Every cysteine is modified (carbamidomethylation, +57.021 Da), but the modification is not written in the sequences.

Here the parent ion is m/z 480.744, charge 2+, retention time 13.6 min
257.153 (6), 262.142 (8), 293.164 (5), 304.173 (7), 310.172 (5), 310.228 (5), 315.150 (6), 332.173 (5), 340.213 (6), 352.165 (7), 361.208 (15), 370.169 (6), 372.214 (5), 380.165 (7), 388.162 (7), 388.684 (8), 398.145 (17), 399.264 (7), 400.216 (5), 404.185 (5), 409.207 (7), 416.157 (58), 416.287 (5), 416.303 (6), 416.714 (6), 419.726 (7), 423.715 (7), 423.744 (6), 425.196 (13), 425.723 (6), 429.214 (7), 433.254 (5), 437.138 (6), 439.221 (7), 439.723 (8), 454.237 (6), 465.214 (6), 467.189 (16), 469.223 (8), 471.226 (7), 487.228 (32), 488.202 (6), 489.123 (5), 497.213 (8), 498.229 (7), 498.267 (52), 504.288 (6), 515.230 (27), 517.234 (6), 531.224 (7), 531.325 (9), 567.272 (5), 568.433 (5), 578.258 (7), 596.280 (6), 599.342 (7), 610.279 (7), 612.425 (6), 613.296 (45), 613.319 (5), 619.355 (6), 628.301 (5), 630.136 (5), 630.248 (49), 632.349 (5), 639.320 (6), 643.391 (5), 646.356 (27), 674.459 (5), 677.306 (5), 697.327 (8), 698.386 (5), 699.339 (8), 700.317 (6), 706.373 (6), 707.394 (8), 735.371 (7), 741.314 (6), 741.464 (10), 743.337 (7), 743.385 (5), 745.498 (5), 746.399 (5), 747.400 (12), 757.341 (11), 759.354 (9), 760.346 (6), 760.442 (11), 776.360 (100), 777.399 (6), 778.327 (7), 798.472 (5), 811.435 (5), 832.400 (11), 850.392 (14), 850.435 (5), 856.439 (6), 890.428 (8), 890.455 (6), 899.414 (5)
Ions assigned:
y2+ +DK: 262.14
y3+ +V: 361.21
y4+ +H: 498.27
y5+ +D: 613.30
y6+ +Y: 776.36
y6++: 388.68
b6+: 699.34
y6-NH3++: 380.17
int DHV: 352.17
int YDH: 416.16
int DHVD: 467.19
int YDHV: 515.23
What it could be:
- AIYDHVDK, probability 95%
Mods: none
Chemical formula: C43H65N11O14
Calculated monoisotopic mass: 959.4712 Da
Intensity explained: 34%
Cleavages seen: 5 of 7
Neutral mass: 959.473 Da

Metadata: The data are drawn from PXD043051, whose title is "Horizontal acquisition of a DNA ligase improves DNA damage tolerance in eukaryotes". Source species: Adineta vaga. Conditions of this sample: material: whole animal soluble protein extract. enzyme=trypsin. Measured on timsTOF Pro.